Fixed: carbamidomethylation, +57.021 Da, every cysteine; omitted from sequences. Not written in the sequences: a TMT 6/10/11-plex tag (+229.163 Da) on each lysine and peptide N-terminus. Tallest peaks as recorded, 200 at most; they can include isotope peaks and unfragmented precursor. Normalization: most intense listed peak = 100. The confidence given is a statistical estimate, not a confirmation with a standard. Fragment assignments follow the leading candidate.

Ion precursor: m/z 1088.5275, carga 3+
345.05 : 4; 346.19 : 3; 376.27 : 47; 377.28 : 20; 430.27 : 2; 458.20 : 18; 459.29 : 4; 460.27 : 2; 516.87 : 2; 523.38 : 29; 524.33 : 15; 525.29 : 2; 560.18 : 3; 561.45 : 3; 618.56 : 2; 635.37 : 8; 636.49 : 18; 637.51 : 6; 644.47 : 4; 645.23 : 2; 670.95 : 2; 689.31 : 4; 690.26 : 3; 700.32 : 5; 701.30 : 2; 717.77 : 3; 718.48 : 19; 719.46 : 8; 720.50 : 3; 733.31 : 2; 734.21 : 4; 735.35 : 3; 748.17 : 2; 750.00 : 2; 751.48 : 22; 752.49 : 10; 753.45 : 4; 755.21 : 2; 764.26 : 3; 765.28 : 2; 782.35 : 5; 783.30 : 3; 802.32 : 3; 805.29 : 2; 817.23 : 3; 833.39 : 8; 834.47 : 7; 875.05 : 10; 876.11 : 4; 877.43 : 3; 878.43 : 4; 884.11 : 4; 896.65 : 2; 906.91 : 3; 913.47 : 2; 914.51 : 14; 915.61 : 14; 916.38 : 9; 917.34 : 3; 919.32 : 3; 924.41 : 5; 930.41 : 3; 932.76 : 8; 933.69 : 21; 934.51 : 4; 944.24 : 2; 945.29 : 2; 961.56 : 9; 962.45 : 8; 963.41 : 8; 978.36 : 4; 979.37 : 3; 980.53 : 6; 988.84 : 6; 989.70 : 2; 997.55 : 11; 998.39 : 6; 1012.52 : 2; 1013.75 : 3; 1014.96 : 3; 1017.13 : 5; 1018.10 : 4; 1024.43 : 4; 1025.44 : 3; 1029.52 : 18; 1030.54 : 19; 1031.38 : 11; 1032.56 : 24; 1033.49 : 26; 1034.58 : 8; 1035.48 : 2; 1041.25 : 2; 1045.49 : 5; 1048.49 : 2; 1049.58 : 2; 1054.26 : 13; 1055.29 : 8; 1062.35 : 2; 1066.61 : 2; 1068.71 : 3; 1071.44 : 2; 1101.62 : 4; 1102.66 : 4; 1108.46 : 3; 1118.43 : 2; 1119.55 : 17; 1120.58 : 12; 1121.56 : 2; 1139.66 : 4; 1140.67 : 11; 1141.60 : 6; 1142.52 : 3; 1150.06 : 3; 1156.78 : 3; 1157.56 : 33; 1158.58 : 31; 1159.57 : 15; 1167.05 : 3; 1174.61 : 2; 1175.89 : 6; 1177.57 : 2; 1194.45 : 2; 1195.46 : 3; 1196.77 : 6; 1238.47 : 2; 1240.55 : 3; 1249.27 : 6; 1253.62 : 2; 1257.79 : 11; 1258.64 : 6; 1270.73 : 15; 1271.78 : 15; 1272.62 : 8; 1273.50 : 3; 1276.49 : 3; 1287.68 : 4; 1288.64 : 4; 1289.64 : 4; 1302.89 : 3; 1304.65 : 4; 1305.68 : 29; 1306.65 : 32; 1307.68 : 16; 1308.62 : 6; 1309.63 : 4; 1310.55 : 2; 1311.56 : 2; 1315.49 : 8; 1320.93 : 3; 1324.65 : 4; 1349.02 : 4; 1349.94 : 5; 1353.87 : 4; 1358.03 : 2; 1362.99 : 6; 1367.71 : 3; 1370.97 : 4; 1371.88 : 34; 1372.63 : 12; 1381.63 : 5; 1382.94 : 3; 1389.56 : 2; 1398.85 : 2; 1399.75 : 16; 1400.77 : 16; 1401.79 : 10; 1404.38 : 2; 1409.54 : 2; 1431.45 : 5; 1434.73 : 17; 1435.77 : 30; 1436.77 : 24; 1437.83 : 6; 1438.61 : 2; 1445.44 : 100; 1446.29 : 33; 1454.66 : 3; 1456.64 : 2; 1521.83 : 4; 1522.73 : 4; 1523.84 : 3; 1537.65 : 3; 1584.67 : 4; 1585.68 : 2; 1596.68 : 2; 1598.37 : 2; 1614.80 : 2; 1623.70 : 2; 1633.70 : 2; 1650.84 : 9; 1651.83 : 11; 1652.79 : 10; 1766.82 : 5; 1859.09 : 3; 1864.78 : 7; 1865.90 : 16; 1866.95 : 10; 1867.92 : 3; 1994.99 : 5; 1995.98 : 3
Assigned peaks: 376.27 = y1 +K, 523.38 = y2 +F, 636.49 = y3 +L, 751.48 = y4 +D, 914.51 = y5 +Y, 1029.52 = y6 +D, 1157.56 = y7 +Q, 1270.73 = y8 +I, 1399.75 = y9 +E, 915.61 = y13(2+), 718.48 = b4, 833.39 = b5 +D, 961.56 = b6 +Q, 1032.56 = b7 +A, 1119.55 = b8 +S, 1305.68 = b9 +W, 1434.73 = b10 +E, 1521.83 = b11 +S, 1650.84 = b12 +E, 1864.78 = b14 +DV, 997.55 = b15(2+) +E, 1054.26 = b16(2+) +I, 1139.66 = y7-H2O, 1140.67 = y7-NH3, 1287.68 = b9-H2O, 1435.77 = b22-H2O(2+), 430.27 = a2, 458.20 = b2 or y5(2+), 637.51 = y3+i, 719.46 = b4+i, 752.49 = y4+i, 1120.58 = b8+i, 1141.60 = y7-NH3+i, 1271.78 = y8+i, 1400.77 = y9+i, 1522.73 = b11+i, 1651.83 = b12+i
Proposed peptides:
1. DLPYDQASWESEDVEIQDYDLFK | 99%
Chemical formula: C142[13C]8H217N29[15N]2O50
Explained intensity: 36%
Cleavages seen: 18 of 22
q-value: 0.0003
Protein: Chromodomain-helicase-DNA-binding protein 4 (CHD4, Q14839)
Position in protein: 646-668
Organism: Homo sapiens
Observed mass: 3262.561 Da
Order not shown by the fragments: D1-Y4, D13-V14

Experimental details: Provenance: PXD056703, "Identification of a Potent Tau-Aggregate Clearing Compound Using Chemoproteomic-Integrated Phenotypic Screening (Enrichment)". Source species: Homo sapiens. The sample: strain: SH-SY5Y; material: cell lysate; extract: streptavidin enrichment of probe-labelled proteins. The proteins underwent trypsin digestion. The instrument was Orbitrap Fusion Lumos, and the fragmentation method was CID. Fragment m/z values are accurate only to about 0.5.